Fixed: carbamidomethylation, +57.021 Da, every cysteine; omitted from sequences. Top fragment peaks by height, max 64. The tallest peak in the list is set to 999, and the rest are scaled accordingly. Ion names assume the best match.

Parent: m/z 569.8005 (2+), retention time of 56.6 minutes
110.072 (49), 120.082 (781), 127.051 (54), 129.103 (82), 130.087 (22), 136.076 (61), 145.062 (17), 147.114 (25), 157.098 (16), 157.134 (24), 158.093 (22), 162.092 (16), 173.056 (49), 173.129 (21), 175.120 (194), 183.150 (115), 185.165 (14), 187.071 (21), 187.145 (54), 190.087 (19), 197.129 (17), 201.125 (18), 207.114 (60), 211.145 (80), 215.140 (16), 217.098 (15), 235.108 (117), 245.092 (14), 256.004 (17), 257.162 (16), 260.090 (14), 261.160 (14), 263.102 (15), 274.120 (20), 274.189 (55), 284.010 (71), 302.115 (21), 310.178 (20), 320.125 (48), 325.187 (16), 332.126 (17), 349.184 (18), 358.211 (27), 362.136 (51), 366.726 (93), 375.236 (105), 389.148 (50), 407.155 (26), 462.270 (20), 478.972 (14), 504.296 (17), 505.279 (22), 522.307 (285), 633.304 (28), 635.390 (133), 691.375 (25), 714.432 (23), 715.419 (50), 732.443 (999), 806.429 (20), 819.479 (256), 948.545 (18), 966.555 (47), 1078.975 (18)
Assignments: y1 (175.120); y2 (274.189); y3 (375.236); y4 (522.307); y5 (635.390); y6 (732.443); y6^2 (366.726); y7 (819.479); y8 (966.555); b2 (173.056); b3 (320.125); b4 (407.155); y1-NH3 (158.093); y2-NH3 (257.162); y3-NH3 (358.211); y4-H2O (504.296); y4-NH3 (505.279); y6-H2O (714.432); y6-NH3 (715.419); y8-H2O (948.545); b3-H2O (302.115); b4-H2O (389.148); a2 (145.062); internal TV-CO (173.129); internal PL-CO (183.150); internal TV (201.125); internal FS-CO (207.114); internal PL (211.145); internal FS-H2O (217.098); internal FS (235.108); internal LF (261.160); internal DF (263.102); imm F (120.082)
Peptide matches:
1. GDFSPLFTVR (0.99)
Elemental formula: C53H79N13O15 | Monoisotopic mass: 1137.5819 Da | Backbone bonds with an ion: 8 of 9 | Protein match: F-box/LRR-repeat protein 14 (FBXL14, Q8N1E6) | Protein's organism: Homo sapiens | Order not shown by the fragments: G1-D2

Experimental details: Organism(s): Homo sapiens. Digested with trypsin. MS/MS fragmentation: HCD.